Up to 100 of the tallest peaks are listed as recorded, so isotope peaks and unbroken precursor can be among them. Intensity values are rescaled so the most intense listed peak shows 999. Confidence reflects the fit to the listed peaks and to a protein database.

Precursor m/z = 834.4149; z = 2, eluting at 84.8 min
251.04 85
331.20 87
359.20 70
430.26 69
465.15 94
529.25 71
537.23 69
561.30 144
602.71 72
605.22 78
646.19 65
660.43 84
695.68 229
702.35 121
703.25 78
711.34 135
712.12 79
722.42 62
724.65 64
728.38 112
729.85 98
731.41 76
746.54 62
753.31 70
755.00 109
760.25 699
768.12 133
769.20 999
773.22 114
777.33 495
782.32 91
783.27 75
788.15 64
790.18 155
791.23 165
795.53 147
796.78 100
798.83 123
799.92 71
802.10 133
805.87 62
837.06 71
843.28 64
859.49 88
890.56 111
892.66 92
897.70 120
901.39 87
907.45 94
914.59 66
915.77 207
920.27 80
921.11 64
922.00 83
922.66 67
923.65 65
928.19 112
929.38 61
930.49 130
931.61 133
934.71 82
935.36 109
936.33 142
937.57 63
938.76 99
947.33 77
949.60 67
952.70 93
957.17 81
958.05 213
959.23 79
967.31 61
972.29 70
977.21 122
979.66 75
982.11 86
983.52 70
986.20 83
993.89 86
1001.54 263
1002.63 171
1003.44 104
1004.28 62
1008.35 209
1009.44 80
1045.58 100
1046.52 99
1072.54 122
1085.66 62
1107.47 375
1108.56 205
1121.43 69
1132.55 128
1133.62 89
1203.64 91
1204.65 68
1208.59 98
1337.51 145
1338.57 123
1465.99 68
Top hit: DYGEASWKAVTEKAL (0.99)
Mods: none
Elemental formula: C75H114N18O25
Share of listed intensity explained: 34%
Bond coverage: 11 of 14
Measured neutral mass: 1666.815 Da
Stretches of unproven order: Y2-E4, K13-A14
Labelled peaks:
- 251.04: a_2+
- 331.20: y_3+
- 430.26: y_8++
- 465.15: b_4+
- 561.30: y_5+
- 605.22: b_6-H2O+
- 731.41: y_7+
- 769.20: b_14++
- 777.33: y_14++
- 791.23: b_7-H2O+
- 859.49: y_8+
- 920.27: b_8-NH3+
- 1008.35: b_9+
- 1009.44: b_9+ isotope
- 1045.58: y_9+
- 1107.47: b_10+
- 1108.56: b_10+ isotope
- 1132.55: y_10+
- 1133.62: y_10+ isotope
- 1203.64: y_11+
- 1204.65: y_11+ isotope
- 1208.59: b_11+
- 1337.51: b_12+
- 1338.57: b_12+ isotope

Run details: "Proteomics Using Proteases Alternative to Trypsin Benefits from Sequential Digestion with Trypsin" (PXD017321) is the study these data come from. Species: Schizosaccharomyces pombe OY26. Measured on LTQ Orbitrap Elite (CID). Fragment m/z values are accurate only to about 0.5.